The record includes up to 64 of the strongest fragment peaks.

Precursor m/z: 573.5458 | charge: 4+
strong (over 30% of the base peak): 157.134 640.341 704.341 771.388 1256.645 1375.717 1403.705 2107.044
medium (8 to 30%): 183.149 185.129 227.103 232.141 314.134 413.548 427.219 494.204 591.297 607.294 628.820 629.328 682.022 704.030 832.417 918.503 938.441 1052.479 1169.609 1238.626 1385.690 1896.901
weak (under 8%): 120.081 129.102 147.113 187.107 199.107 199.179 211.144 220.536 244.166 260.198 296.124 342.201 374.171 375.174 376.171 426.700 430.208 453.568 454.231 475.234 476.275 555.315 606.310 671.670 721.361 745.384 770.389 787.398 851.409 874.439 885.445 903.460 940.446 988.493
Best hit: LAPLQDHITLHNSFPLM[+15.9949]DGR - good
Monoisotopic mass: 2290.1528 Da
Precursor mass error: +0.5 ppm
Explained intensity: 44%
Protein match: Coiled-coil and C2 domain-containing protein 1-like isoform X1 (LOC113508184, A0A7E5X3I3)
Residues: 807-826
Residues the ladder does not order: L1-A2, P3-L4, Q5-H11, M17-D18, G19-R20
Peaks accounted for:
F immonium: 120.081
a2: 157.134
b2: 185.129
y2: 232.141
y4-CH4SO: 430.208
int(PLQD): 454.231
y4: 494.204
y5: 607.294
y6-CH4SO: 640.341
y6: 704.341
y7: 851.409
y8-CH4SO: 874.439
y8: 938.441
y16-NH3 2+: 940.446
y9-CH4SO: 988.493
y9: 1052.479
y11-CH4SO: 1238.626
y16: 1896.901
y18: 2107.044

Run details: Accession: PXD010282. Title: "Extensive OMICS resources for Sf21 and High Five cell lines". Species in the dataset: Spodoptera frugiperda and Trichoplusia ni. The sample: strain: High Five; material: cells; extract: tryptic peptides, high pH reversed-phase prefractionated; method: MaxQuant Andromeda peak list, HCD FTMS. The enzyme used for digestion was trypsin. Where isotope peaks gave a fragment's charge, it was converted to its singly charged m/z.